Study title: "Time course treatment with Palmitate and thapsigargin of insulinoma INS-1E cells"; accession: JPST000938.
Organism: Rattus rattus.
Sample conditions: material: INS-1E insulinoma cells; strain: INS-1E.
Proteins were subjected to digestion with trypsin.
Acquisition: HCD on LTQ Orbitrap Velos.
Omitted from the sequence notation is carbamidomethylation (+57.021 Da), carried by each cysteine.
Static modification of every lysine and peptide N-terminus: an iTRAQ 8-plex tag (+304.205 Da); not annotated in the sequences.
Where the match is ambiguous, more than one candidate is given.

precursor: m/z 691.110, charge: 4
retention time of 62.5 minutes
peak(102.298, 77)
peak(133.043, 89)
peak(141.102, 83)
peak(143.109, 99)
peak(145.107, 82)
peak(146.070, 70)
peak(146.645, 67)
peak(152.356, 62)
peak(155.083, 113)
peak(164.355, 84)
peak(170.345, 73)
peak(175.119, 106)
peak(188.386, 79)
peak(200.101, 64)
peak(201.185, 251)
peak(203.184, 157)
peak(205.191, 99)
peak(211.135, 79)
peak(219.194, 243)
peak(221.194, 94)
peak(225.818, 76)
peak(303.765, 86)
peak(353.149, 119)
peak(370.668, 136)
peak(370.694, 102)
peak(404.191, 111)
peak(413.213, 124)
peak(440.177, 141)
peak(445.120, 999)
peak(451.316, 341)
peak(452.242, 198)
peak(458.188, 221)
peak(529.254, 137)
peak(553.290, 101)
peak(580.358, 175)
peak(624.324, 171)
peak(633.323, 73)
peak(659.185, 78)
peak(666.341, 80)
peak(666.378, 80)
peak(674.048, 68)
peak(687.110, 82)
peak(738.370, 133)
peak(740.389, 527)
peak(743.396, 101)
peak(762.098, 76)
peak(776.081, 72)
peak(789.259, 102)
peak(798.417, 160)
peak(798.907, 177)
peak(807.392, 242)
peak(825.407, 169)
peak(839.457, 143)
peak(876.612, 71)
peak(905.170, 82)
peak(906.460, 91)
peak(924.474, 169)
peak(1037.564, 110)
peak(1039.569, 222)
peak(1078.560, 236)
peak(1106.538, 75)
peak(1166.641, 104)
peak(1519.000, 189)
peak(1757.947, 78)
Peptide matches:
1. M(+15.99)TANSVLEPGSSEVSLVCEK, probability 0.99
Explained intensity: 39% | Cleavages seen: 13 of 19
Assignments:
peak(102.298, 77) = n/a
peak(133.043, 89) = imm(C(cam))
peak(141.102, 83) = n/a
peak(143.109, 99) = n/a
peak(145.107, 82) = n/a
peak(146.070, 70) = n/a
peak(146.645, 67) = n/a
peak(152.356, 62) = n/a
peak(155.083, 113) = n/a
peak(164.355, 84) = n/a
peak(170.345, 73) = n/a
peak(175.119, 106) = n/a
peak(188.386, 79) = n/a
peak(200.101, 64) = n/a
peak(201.185, 251) = n/a
peak(203.184, 157) = n/a
peak(205.191, 99) = n/a
peak(211.135, 79) = n/a
peak(219.194, 243) = n/a
peak(221.194, 94) = n/a
peak(225.818, 76) = n/a
peak(303.765, 86) = n/a
peak(353.149, 119) = n/a
peak(370.668, 136) = n/a
peak(370.694, 102) = y3++
peak(404.191, 111) = n/a
peak(413.213, 124) = n/a
peak(440.177, 141) = n/a
peak(445.120, 999) = n/a
peak(451.316, 341) = y1
peak(452.242, 198) = b1
peak(458.188, 221) = int(PGSSE)
peak(529.254, 137) = n/a
peak(553.290, 101) = b2
peak(580.358, 175) = y2
peak(624.324, 171) = b3
peak(633.323, 73) = n/a
peak(659.185, 78) = n/a
peak(666.341, 80) = n/a
peak(666.378, 80) = n/a
peak(674.048, 68) = n/a
peak(687.110, 82) = n/a
peak(738.370, 133) = b4
peak(740.389, 527) = y3
peak(743.396, 101) = n/a
peak(762.098, 76) = n/a
peak(776.081, 72) = n/a
peak(789.259, 102) = n/a
peak(798.417, 160) = y12++
peak(798.907, 177) = y12++ isotope
peak(807.392, 242) = b5-H2O
peak(825.407, 169) = b5
peak(839.457, 143) = y4
peak(876.612, 71) = n/a
peak(905.170, 82) = n/a
peak(906.460, 91) = b6-H2O
peak(924.474, 169) = b6
peak(1037.564, 110) = b7
peak(1039.569, 222) = y6
peak(1078.560, 236) = n/a
peak(1106.538, 75) = n/a
peak(1166.641, 104) = n/a
peak(1519.000, 189) = n/a
peak(1757.947, 78) = n/a